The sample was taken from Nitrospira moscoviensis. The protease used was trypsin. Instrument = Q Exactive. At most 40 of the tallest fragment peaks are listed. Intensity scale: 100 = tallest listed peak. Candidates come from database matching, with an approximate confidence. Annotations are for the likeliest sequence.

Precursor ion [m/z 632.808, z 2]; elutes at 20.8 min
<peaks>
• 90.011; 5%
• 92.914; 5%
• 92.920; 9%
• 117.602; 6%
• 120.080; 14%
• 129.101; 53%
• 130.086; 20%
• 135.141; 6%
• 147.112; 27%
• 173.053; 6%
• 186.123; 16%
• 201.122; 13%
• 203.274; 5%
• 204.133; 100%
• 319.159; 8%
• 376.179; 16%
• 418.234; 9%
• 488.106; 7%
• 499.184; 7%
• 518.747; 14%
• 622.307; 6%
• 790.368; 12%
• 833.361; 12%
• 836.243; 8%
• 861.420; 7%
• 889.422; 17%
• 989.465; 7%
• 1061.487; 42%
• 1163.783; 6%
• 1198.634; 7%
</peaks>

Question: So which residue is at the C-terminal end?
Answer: The residue is lysine (K).

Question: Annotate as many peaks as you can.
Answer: {"120.080": "Imm-F", "129.101": "y1-H2O", "130.086": "y1-NH3", "147.112": "y1", "173.053": "internal GD", "186.123": "y2-H2O", "201.122": "a2", "204.133": "y2", "319.159": "y3", "376.179": "y4", "790.368": "b6", "1061.487": "b9"}

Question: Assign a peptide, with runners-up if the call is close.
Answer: VEEREFVGDGK
Confidence: near certain

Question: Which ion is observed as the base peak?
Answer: That peak, m/z 204.133, is y2: the last 2 residues (GK), charge 1+.

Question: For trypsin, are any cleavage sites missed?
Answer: 1, located after R4.